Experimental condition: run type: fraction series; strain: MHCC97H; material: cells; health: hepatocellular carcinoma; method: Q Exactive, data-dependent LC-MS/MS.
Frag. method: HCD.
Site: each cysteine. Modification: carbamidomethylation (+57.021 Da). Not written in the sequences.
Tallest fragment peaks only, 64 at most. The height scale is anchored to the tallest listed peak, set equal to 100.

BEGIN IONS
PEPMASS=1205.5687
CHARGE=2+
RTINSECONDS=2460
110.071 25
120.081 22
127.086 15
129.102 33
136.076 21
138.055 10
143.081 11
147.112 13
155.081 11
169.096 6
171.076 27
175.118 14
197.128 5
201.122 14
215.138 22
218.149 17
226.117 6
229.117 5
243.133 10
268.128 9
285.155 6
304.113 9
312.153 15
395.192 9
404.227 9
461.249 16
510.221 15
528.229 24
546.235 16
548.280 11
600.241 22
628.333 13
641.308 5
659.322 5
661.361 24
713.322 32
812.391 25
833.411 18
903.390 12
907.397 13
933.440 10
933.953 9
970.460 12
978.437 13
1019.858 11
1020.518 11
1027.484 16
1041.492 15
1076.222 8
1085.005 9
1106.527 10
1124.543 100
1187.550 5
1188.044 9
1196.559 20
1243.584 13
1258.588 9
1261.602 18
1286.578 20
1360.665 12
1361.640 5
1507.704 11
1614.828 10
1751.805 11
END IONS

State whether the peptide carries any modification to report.
No, there is none to report.

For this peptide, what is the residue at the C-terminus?
K (lysine).

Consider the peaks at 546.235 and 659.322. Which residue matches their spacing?
With a residue mass of 113.084, leucine or isoleucine (L/I) matches the gap of 113.087.

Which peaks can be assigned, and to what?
[(147.112, "y1 +K"), (218.149, "y2 +A"), (404.227, "y3 +W"), (461.249, "y4 +G"), (548.280, "y5 +S"), (661.361, "y6 +L"), (833.411, "y8 +GD"), (970.460, "y9 +H"), (1027.484, "y10 +G"), (1124.543, "y11 +P"), (1261.602, "y12 +H"), (1360.665, "y13 +V"), (1751.805, "y16 +EDF"), (243.133, "b2 +EL"), (546.235, "b5 +STD"), (659.322, "b6 +I"), (903.390, "b8 +ED"), (1286.578, "b11 +FVH"), (129.102, "y1-H2O"), (201.122, "y2-NH3"), (1106.527, "y11-H2O"), (1243.584, "y12-H2O"), (312.153, "b3-H2O"), (528.229, "b5-H2O"), (641.308, "b6-H2O"), (215.138, "a2"), (1258.588, "a11"), (1196.559, "precursor-H2O^2"), (127.086, "internal PG-CO"), (155.081, "internal PG"), (229.117, "internal DI"), (304.113, "internal STD"), (110.071, "immonium H"), (120.081, "immonium F")]

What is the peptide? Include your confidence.
ELSTDIEDFVHPGHGDLSGWAK, probability 0.99

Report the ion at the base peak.
Ion: y11. m/z: 1124.543. Corresponds to the last 11 residues (PGHGDLSGWAK), charge 1+.

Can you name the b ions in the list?
b2, b5, b6, b8 and b11.

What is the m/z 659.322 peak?
For m/z 659.322, the assignment is b6: the first 6 residues (ELSTDI), charge 1+.